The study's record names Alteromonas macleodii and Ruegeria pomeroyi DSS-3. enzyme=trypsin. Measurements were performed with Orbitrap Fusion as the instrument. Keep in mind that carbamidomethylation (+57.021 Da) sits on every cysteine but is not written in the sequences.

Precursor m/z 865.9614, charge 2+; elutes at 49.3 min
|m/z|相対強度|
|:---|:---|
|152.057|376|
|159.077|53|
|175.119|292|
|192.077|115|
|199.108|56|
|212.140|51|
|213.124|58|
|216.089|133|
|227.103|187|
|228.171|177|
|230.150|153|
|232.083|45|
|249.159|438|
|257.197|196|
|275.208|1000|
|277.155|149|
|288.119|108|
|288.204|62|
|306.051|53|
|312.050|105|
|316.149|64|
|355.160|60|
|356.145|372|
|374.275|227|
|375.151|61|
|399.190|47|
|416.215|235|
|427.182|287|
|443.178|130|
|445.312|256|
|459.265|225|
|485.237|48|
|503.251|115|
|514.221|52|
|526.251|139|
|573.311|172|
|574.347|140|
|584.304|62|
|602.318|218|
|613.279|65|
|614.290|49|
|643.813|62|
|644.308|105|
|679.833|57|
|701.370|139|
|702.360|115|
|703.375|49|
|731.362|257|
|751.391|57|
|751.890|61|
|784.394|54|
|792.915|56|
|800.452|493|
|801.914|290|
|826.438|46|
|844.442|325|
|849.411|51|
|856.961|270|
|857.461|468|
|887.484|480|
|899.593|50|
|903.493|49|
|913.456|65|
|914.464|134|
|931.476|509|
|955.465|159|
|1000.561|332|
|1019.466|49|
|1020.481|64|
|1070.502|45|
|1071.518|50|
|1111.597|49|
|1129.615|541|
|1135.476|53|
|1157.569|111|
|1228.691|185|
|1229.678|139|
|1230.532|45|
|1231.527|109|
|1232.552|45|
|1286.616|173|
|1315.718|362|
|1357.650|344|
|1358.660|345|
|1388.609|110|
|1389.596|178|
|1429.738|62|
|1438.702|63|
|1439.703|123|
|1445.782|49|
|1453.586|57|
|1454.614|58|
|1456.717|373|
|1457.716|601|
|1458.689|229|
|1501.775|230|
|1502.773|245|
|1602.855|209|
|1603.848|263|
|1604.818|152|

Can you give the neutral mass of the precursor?
1729.908 Da, from (m/z − 1.00728) × 2.

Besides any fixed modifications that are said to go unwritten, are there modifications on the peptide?
No modification to report.

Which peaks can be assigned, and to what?
y2 +KK (275.208), y3 +V (374.275), y4 +A (445.312), y5 +E (574.347), y7 +PE (800.452), y8 +S (887.484), y9 +L (1000.561), y10 +E (1129.615), y11 +V (1228.691), y12 +S (1315.718), y14 +GE (1501.775), y14 2+ (751.391), y15 2+ +T (801.914), b2 +KT (230.150), b4 +GE (416.215), b5 +S (503.251), b6 +V (602.318), b7 +E (731.362), b8 +L (844.442), b9 +S (931.476), b11 +PE (1157.569), b12 +E (1286.616), b12 2+ (643.813), b13 +A (1357.650), b14 +V (1456.717), b15 2+ +K (792.915), y2-H2O (257.197), y10-H2O (1111.597), b2-H2O (212.140), b2-NH3 (213.124), b4-NH3 (399.190), b5-H2O (485.237), b6-H2O (584.304), b8-H2O (826.438), b9-H2O (913.456), b14-H2O (1438.702), b14-NH3 (1439.703), b15-NH3 2+ (784.394), prec-H2O 2+ (856.961), prec-NH3 2+ (857.461), internal-TG (159.077), internal-PE-CO (199.108), internal-PE (227.103), internal-VK (228.171), internal-TGE (288.119), internal-ESV (316.149), internal-PEE (356.145), internal-TGES (375.151), internal-PEEA (427.182), internal-SPEE (443.178), internal-PEEAV (526.251), y14 2+ isotope (751.890), b13 isotope (1358.660), b14 isotope (1457.716), y14 isotope (1502.773)

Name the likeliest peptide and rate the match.
KTGESVELSPEEAVKK
ID confidence: 99%